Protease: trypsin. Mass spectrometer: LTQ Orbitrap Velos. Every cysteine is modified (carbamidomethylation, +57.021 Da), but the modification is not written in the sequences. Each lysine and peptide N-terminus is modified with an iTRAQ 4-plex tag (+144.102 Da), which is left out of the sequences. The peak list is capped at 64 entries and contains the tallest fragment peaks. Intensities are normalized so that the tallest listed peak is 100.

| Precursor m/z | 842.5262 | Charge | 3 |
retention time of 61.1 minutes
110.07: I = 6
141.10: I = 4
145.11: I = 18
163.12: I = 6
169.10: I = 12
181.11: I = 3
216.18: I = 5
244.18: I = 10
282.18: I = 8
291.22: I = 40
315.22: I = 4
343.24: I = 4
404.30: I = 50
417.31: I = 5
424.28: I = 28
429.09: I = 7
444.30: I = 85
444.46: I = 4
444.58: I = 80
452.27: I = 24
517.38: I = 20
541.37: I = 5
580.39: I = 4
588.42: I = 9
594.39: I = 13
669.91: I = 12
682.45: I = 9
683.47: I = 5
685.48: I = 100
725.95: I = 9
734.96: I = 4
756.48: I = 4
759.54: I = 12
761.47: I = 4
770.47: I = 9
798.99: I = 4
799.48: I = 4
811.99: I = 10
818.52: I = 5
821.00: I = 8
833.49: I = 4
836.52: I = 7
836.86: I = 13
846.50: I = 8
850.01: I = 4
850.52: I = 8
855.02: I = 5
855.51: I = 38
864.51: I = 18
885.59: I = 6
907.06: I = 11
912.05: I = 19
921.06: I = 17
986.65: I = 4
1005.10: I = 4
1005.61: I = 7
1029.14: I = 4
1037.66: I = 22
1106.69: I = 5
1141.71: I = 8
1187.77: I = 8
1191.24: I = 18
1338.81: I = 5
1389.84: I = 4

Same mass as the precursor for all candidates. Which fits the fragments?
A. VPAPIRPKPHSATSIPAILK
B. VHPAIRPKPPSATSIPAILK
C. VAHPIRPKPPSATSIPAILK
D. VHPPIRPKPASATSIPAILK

Choose C, VAHPIRPKPPSATSIPAILK. Compare the matched b and y ions: 16 for A, 21 for B, 24 for C and 16 for D.

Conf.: very high
Matched peaks: {"110.07": "H immonium", "141.10": "PA-28 internal", "145.11": "tag ion", "169.10": "PA internal", "216.18": "a1", "244.18": "b1", "282.18": "IPA internal", "291.22": "y1", "315.22": "b2", "343.24": "y5(2+)", "404.30": "y2", "424.28": "a3", "452.27": "b3", "517.38": "y3", "588.42": "y4", "594.39": "b8(2+)", "669.91": "y12(2+)", "685.48": "y5", "725.95": "b11-18(2+)", "734.96": "b11(2+)", "761.47": "b12-18(2+)", "770.47": "b12(2+)", "811.99": "b13-18(2+)", "818.52": "b6", "821.00": "b13(2+)", "836.52": "p-18(3+)", "836.86": "p-17(3+)", "855.51": "b14-18(2+)", "864.51": "b14(2+)", "885.59": "y7", "912.05": "b15-18(2+)", "921.06": "b15(2+)", "986.65": "y8", "1005.10": "b17(2+)", "1005.61": "b17(2+) 13C", "1029.14": "y17-17(2+)", "1037.66": "y17(2+)", "1141.71": "y19(2+)", "1187.77": "b8", "1338.81": "y12"}